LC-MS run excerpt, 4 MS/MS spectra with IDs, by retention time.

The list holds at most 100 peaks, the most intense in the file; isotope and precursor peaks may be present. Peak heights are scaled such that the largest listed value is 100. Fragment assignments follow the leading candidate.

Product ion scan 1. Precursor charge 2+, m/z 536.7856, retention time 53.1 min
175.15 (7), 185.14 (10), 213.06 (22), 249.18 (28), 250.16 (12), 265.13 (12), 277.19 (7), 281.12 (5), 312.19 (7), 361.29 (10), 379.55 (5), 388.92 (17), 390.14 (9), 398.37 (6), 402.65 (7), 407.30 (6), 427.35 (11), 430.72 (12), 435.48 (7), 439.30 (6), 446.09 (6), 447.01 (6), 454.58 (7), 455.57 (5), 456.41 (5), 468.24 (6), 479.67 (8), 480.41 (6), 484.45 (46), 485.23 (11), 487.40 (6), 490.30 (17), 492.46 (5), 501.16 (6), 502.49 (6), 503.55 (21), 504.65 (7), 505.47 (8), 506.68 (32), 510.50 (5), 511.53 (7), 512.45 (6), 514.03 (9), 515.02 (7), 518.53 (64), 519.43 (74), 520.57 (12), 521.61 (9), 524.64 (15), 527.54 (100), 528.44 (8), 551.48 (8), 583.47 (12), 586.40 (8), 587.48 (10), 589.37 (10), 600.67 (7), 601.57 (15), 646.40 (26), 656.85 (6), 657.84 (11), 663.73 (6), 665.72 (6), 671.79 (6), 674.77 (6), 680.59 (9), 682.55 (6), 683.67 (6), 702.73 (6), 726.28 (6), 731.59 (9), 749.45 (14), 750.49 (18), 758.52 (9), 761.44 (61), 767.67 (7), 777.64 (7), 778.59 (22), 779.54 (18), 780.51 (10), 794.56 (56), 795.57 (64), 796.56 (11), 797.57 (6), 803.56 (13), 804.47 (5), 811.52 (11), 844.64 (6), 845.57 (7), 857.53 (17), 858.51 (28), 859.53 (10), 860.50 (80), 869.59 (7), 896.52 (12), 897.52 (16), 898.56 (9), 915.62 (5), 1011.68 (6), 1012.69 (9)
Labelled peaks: 175.15 -> y1, 361.29 -> y3, 427.35 -> b4, 484.45 -> b5, 490.30 -> y4, 527.54 -> precursor-H2O++, 583.47 -> b6, 589.37 -> y5, 646.40 -> y6, 761.44 -> y7, 860.50 -> y8
Proposed sequence: VLVDGVEGER
Confidence: 99%

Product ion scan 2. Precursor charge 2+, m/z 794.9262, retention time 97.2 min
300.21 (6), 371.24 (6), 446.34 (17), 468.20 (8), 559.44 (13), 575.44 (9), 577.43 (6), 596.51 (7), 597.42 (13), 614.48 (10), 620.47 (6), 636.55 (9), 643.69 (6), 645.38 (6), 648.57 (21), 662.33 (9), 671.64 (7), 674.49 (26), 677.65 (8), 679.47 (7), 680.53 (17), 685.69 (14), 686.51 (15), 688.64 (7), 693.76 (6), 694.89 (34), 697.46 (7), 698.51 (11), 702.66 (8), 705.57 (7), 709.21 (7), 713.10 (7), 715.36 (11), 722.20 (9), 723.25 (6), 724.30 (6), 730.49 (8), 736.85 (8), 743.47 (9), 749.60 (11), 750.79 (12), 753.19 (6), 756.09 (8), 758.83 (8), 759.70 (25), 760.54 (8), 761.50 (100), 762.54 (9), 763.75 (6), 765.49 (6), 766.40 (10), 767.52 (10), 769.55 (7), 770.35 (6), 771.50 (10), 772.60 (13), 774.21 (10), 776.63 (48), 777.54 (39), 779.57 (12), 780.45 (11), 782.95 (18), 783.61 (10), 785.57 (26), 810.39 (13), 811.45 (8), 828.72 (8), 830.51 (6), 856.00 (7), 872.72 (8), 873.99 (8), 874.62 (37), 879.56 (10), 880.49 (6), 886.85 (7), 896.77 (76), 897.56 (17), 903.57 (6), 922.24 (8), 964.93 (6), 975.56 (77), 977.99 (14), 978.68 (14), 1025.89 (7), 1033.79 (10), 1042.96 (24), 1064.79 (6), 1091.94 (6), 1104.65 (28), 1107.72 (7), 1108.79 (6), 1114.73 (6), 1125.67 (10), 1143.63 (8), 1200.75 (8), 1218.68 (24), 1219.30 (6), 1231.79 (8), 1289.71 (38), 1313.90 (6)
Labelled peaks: 300.21 -> b3, 446.34 -> y4, 559.44 -> y5, 596.51 -> b6-H2O, 597.42 -> b6-NH3, 614.48 -> b6, 645.38 -> y12++, 674.49 -> y6, 694.89 -> y13++, 697.46 -> b7-H2O, 715.36 -> b7, 743.47 -> y7-H2O, 761.50 -> y7, 762.54 -> y7 13C, 874.62 -> y8, 975.56 -> y9, 1104.65 -> y10, 1125.67 -> b11-H2O, 1143.63 -> b11, 1200.75 -> b12, 1218.68 -> y11, 1289.71 -> y12, 1313.90 -> b13
Proposed sequence: SLVANETISDLGLEK
Confidence: 99%

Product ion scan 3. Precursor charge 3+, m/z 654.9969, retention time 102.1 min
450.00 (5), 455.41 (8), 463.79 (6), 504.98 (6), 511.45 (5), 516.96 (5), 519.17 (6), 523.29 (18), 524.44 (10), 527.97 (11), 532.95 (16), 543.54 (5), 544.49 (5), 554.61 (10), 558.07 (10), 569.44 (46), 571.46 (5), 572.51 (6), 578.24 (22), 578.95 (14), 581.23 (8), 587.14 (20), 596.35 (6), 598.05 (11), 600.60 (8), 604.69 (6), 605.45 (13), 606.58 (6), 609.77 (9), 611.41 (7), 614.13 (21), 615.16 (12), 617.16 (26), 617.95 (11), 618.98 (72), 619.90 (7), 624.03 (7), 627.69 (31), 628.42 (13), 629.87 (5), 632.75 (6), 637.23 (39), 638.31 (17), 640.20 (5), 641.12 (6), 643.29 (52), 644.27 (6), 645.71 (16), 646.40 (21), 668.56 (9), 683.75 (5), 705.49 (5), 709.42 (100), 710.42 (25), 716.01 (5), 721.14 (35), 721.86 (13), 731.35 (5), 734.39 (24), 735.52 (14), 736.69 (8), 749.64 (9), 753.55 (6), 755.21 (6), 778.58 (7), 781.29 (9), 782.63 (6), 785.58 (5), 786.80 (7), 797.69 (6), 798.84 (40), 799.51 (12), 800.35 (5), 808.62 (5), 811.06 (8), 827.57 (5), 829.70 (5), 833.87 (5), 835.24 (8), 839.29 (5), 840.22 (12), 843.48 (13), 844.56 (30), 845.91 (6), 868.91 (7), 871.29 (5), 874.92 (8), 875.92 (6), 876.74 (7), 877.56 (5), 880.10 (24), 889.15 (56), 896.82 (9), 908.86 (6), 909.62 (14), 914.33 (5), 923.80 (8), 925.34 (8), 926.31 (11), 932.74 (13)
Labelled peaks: 523.29 -> y5, 527.97 -> b10++, 569.44 -> b11-H2O++, 578.24 -> b11++, 618.98 -> b12-H2O++, 627.69 -> b12++, 709.42 -> y6, 710.42 -> y6 13C, 721.14 -> b13++, 749.64 -> b14++, 781.29 -> y14++, 798.84 -> b15++, 889.15 -> y16++, 909.62 -> y8, 932.74 -> y17++
Proposed sequence: VSSEAAHMIQTVWGVGYK
Confidence: 99%

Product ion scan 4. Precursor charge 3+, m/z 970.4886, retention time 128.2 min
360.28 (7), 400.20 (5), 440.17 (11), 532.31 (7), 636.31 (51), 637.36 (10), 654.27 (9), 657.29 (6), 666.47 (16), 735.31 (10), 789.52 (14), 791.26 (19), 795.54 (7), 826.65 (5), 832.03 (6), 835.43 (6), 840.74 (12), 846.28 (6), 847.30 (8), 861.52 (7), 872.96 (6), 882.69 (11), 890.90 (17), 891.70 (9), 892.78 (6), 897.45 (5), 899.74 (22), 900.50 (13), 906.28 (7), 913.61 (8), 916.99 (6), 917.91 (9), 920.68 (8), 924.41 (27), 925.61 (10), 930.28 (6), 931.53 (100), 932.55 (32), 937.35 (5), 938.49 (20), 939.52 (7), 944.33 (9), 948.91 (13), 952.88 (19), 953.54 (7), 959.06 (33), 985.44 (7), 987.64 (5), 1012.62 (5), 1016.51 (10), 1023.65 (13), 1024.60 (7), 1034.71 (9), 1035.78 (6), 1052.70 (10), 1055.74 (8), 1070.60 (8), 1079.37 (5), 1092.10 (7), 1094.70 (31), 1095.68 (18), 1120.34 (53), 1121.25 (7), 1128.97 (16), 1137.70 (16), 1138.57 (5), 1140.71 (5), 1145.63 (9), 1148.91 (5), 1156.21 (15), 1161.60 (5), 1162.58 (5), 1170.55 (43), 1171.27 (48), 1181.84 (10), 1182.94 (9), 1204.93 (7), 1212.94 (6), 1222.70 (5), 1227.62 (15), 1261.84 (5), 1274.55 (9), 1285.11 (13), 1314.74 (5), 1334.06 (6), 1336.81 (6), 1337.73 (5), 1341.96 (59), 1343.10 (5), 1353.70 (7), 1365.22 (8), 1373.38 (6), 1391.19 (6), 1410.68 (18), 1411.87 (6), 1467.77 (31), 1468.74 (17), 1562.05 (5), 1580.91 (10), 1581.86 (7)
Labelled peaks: 440.17 -> b4-NH3, 636.31 -> y5, 637.36 -> y5 13C, 654.27 -> b6-NH3, 735.31 -> y6, 789.52 -> y13++, 899.74 -> b16-H2O++, 920.68 -> y15++, 931.53 -> y8, 932.55 -> y8 13C, 938.49 -> b9-NH3, 939.52 -> b9-NH3 13C, 1034.71 -> y17++, 1070.60 -> b10, 1094.70 -> y9, 1095.68 -> y9 13C, 1120.34 -> y19++, 1137.70 -> b20++, 1170.55 -> y20++, 1222.70 -> y10, 1227.62 -> y21++, 1285.11 -> y22++, 1336.81 -> y11, 1337.73 -> y11 13C, 1341.96 -> y23++, 1391.19 -> y24++
Proposed sequence: QVNDITGNIDFDKLNQYPVVPMNFK
Confidence: 99%

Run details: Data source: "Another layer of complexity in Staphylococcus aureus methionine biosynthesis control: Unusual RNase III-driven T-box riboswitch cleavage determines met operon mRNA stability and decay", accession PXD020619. Taxon: Staphylococcus aureus subsp. aureus str. Newman. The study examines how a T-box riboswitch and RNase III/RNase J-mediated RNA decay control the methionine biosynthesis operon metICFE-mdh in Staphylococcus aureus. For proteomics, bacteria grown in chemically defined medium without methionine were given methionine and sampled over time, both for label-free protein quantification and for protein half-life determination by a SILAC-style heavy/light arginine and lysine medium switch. Enzyme used for proteolysis: trypsin. Ion dissociation was performed by CID. Expect fragment mass errors of up to 0.5 m/z.